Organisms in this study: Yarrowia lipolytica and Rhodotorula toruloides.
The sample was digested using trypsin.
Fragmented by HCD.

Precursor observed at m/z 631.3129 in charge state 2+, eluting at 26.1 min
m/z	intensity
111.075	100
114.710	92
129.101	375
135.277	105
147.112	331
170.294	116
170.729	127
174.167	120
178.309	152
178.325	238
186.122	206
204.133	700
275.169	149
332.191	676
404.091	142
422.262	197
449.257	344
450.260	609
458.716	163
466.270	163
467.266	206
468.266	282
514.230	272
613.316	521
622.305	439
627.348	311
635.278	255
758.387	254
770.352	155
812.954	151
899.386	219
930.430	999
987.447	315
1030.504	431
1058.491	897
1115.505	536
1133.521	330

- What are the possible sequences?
  VRELEMGDGAGK
Match probability: 99%

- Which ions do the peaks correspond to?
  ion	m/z
y(1)-H2O	129.101
y(1)	147.112
y(2)-H2O	186.122
y(2)	204.133
y(3)	275.169
y(4)	332.191
prec-H2O++	622.305
b(5)	627.348
y(7)	635.278
b(6)	758.387
b(8)	930.430
b(9)	987.447
b(10)	1058.491
b(11)	1115.505

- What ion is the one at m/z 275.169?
  Assignment for m/z 275.169: y(3), i.e. the last 3 residues (AGK), charge 1+.

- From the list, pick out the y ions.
  y1, y2, y3, y4 and y7.

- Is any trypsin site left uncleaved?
  1, C-terminal to R2.

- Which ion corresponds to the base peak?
  The ion b(8) accounts for m/z 930.430: the first 8 residues (VRELEMGD), charge 1+.